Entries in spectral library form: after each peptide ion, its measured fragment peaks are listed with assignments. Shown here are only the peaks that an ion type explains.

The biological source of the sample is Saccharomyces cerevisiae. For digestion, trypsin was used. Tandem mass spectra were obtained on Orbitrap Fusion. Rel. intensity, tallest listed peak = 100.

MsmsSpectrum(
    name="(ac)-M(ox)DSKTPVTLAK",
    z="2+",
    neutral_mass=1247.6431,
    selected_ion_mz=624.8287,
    peak_list=[
    (129.102, 47, "y1-18"),
    (130.085, 20, "y1-17"),
    (147.112, 38, "y1"),
    (190.053, 54, "b1"),
    (216.135, 27, "SK internal"),
    (218.150, 26, "y2"),
    (331.234, 18, "y3"),
    (432.282, 13, "y4"),
    (472.792, 23, "y9^2"),
    (592.830, 100, "p-64^2"),
    (621.253, 19, "b5"),
    (628.403, 45, "y6"),
    (729.449, 34, "y7"),
    (1059.602, 20, "y10")
]
)
Chance of being right: 0.99

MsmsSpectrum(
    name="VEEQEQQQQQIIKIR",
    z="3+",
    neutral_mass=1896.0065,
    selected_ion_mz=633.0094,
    peak_list=[
    (175.119, 31, "y1"),
    (201.123, 100, "a2"),
    (229.118, 69, "b2"),
    (240.097, 54, "EQ-18 internal"),
    (257.124, 19, "QQ internal"),
    (258.109, 31, "EQ internal"),
    (288.203, 33, "y2"),
    (416.298, 65, "y3"),
    (505.312, 17, "y8-17^2"),
    (529.382, 55, "y4"),
    (569.344, 20, "y9-17^2"),
    (577.855, 28, "y9^2"),
    (641.884, 25, "y10^2"),
    (642.467, 40, "y5"),
    (697.397, 17, "y11-18^2"),
    (697.901, 19, "y11-18^2 M+1"),
    (706.405, 38, "y11^2"),
    (761.430, 19, "y12-18^2"),
    (761.923, 34, "y12-17^2"),
    (770.528, 36, "y6"),
    (825.950, 27, "y13-18^2"),
    (834.954, 74, "y13^2"),
    (890.473, 17, "y14-18^2"),
    (890.960, 19, "y14-17^2"),
    (898.585, 47, "y7"),
    (899.477, 43, "y14^2"),
    (1026.641, 44, "y8"),
    (1154.697, 38, "y9")
]
)
Chance of being right: 0.99

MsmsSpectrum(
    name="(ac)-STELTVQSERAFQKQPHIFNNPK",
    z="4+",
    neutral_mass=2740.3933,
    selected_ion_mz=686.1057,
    peak_list=[
    (203.102, 19, "a2"),
    (213.086, 39, "b2-18"),
    (215.138, 10, "LT internal"),
    (231.097, 28, "b2"),
    (235.118, 16, "PH internal"),
    (244.165, 20, "y2"),
    (342.129, 40, "b3-18"),
    (360.139, 33, "b3"),
    (435.234, 13, "y7^2"),
    (483.761, 46, "y8^2"),
    (539.277, 13, "y9-17^2"),
    (619.319, 24, "y5"),
    (647.674, 11, "y16^3"),
    (648.009, 16, "y16^3 M+1"),
    (690.361, 33, "y17^3"),
    (723.376, 39, "y18^3"),
    (732.404, 22, "y6"),
    (757.065, 100, "y19^3"),
    (794.759, 85, "y20^3"),
    (837.771, 17, "y21^3"),
    (869.454, 13, "y7"),
    (966.512, 87, "y8"),
    (971.007, 10, "y16^2"),
    (1035.035, 13, "y17^2")
]
)
Chance of being right: 0.99